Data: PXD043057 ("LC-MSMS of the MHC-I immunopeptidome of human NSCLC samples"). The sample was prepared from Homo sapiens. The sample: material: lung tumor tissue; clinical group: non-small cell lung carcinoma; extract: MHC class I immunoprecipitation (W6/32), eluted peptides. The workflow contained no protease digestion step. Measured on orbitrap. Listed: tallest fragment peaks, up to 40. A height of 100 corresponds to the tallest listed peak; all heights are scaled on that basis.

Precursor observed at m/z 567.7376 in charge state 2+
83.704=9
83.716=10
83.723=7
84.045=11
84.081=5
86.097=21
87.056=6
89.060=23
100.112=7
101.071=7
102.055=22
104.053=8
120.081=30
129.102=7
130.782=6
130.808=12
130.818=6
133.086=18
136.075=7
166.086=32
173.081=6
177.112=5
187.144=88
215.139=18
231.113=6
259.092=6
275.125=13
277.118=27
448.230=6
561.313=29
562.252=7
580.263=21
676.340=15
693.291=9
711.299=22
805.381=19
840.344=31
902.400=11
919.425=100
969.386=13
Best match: HHGTFMEEF
Probability correct: 0.99
Modifications: none | Formula: C51H67N13O15S | Precursor mass error: +0.5 ppm | Bonds covered: 5 of 8 | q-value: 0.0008 | Taxon: Homo sapiens | Neutral mass: 1133.461 Da | Order not fixed by the main ion series: G3-F5
Peak annotations:
- y1, 166.086
- b2, 275.125
- b5, 580.263
- b6, 711.299
- b7, 840.344
- b8, 969.386
- y2-H2O, 277.118
- b5-H2O, 562.252
- b6-H2O, 693.291
- immonium E-H2O, 84.045
- immonium E, 102.055
- immonium M, 104.053
- immonium F, 120.081